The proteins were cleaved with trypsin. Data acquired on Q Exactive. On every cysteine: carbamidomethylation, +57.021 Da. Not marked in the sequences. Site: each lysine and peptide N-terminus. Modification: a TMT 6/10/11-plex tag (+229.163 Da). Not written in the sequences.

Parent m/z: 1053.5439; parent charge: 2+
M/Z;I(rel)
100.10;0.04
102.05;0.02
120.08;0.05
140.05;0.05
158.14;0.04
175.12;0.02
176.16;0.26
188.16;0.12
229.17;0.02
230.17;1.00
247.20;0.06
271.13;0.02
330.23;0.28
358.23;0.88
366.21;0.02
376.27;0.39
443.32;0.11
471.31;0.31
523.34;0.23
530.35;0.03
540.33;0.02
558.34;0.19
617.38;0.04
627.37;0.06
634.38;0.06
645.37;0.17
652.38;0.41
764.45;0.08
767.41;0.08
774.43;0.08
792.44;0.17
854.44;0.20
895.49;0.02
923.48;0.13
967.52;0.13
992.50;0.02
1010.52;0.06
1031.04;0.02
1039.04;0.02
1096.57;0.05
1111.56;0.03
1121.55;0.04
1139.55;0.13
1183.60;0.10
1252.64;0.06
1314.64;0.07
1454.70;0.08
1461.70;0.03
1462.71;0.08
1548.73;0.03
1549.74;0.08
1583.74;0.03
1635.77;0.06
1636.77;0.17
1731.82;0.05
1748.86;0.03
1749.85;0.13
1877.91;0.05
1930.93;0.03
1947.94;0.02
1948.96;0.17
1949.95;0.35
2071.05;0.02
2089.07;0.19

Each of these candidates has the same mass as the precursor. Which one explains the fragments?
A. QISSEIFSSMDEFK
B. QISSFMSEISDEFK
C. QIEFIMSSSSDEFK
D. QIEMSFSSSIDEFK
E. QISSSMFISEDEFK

Choice B (QISSFMSEISDEFK).

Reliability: confident
Assigned peaks:
230.17,whole tag
358.23,b1+
652.38,y3+
376.27,y1+
471.31,b2+
330.23,a1+
523.34,y2+
854.44,y5+
558.34,b3+
792.44,b5+
645.37,b4+
967.52,y6+
923.48,b6+
1139.55,b8+
443.32,a2+
1183.60,y8+
767.41,y4+
1454.70,b11+
764.45,a5+
774.43,b5-H2O+
1314.64,y9+
1252.64,b9+
1635.77,y12+
634.38,y3-H2O+
1010.52,b7+
627.37,b4-H2O+
120.08,imm. F
1096.57,y7+
1731.82,y13-NH3+
617.38,a4+
1121.55,b8-H2O+
1583.74,b12+
1748.86,y13+
1548.73,y11+
1111.56,a8+
530.35,a3+
1461.70,y10+
540.33,b3-H2O+
895.49,a6+
992.50,b7-H2O+
102.05,imm. E